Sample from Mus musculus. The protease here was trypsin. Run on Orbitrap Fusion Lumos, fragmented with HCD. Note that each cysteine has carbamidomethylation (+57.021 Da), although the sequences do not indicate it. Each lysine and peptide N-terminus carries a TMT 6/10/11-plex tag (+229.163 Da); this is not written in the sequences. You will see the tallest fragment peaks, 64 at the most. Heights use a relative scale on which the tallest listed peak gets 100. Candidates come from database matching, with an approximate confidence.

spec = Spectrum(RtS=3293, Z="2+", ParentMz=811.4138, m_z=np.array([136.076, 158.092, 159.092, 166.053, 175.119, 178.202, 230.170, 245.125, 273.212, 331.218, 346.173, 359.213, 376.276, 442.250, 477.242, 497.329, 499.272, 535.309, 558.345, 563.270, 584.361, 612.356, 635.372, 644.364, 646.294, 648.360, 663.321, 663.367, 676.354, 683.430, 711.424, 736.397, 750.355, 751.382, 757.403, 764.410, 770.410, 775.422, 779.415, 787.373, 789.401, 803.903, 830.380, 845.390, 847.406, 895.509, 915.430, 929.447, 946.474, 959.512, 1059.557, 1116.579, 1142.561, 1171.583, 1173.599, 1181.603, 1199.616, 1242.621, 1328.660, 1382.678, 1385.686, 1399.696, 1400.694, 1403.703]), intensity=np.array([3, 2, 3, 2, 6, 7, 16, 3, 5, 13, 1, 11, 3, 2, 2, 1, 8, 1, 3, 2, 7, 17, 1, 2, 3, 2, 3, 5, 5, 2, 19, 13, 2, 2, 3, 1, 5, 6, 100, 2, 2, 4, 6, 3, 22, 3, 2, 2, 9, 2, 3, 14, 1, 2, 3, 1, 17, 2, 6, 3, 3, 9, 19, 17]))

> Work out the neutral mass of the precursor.
1620.813 Da, where the mass equals 2 times (m/z − 1.00728).

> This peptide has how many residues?
It has 13 residues.

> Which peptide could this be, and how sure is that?
EM[+15.9949]GIVPSWGGTSR (very high)

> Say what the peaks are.
158.092 = y1-NH3 | 159.092 = imm. W | 175.119 = y1 | 230.170 = cleaved tag | 245.125 = y2-NH3 | 331.218 = a1 | 346.173 = y3-NH3 | 359.213 = b1 | 442.250 = b2-CH4SO | 477.242 = y5 | 499.272 = b3-CH4SO | 563.270 = b3 | 612.356 = b4-CH4SO | 646.294 = y6-NH3 | 648.360 = a4 | 663.321 = y6 | 676.354 = b4 | 711.424 = b5-CH4SO | 750.355 = y7 | 775.422 = b5 | 779.415 = prec-CH4SO^2 | 830.380 = y8-NH3 | 847.406 = y8 | 895.509 = b7-CH4SO | 929.447 = y9-NH3 | 946.474 = y9 | 959.512 = b7 | 1059.557 = y10 | 1116.579 = y11 | 1199.616 = y12-CH4SO

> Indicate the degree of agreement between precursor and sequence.
The calculated value is m/z 811.4139, and the resulting error is -0.1 ppm.

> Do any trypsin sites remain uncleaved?
No site was missed.

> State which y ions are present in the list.
y1, y5, y6, y7, y8, y9, y10 and y11.

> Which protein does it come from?
Ethylmalonyl-CoA decarboxylase (Echdc1, Q9D9V3), residues 201 to 213.